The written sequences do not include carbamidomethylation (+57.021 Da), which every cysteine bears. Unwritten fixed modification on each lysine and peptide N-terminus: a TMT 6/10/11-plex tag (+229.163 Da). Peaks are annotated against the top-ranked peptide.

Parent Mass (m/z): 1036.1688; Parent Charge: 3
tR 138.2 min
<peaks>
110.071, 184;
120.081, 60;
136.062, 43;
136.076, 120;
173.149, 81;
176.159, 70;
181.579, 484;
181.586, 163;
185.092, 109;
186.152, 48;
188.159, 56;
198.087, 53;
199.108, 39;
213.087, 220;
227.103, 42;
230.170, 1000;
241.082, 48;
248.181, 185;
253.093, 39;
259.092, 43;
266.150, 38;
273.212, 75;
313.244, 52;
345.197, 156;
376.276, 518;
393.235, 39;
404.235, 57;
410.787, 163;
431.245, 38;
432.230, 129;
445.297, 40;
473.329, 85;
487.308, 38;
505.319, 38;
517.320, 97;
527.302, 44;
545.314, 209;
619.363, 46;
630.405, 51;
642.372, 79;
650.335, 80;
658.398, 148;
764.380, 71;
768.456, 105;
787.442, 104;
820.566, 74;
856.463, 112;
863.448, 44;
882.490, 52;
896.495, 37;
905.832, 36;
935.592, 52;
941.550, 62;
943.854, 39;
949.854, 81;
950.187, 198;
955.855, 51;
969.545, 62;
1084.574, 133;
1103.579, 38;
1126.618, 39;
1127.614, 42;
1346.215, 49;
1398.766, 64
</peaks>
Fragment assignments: 376.28 y1 +K, 820.57 y3 +SK, 410.79 y3++, 935.59 y4 +D, 642.37 y7++ +SNF, 1398.77 y8 +D, 345.20 b1 +D, 432.23 b2 +S, 545.31 b3 +L, 658.40 b4 +L, 787.44 b5 +E, 527.30 b3-H2O, 856.46 b6-H3PO4, 969.55 b7-H3PO4, 1084.57 b8-H3PO4, 404.24 a2, 517.32 a3, 630.41 a4, 120.08 Imm-F, 230.17 tag ion
Proposed peptide: DSLLES(+79.97)IDM(+15.99)S(+79.97)VLDSNFDSKK
Reliability: 0.50
Other candidates: DSILES(+79.97)IDM(+15.99)S(+79.97)VLDSNFDSKK (confidence 0.50)
Precursor neutral mass: 3105.485 Da

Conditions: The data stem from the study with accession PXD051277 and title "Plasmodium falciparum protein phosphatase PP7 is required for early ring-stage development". Source organism: Plasmodium falciparum 3D7. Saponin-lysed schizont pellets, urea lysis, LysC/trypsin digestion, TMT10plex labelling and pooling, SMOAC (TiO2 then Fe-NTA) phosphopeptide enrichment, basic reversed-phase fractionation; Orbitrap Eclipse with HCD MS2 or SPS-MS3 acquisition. Sample conditions: strain: 3D7 DiCre PP7-HA:loxP; material: schizonts (saponin-lysed parasite pellet); medium: RPMI 1640 with Albumax II in human erythrocytes; extract: SMOAC phosphopeptide enrichment, basic reversed-phase fractionation; tmt channels: vehicle (DMSO) vs rapamycin-induced PP7 disruption, 5 each; fraction: fraction 4. Digestion enzyme: trypsin. Acquisition details: instrument Orbitrap Eclipse, fragmentation HCD.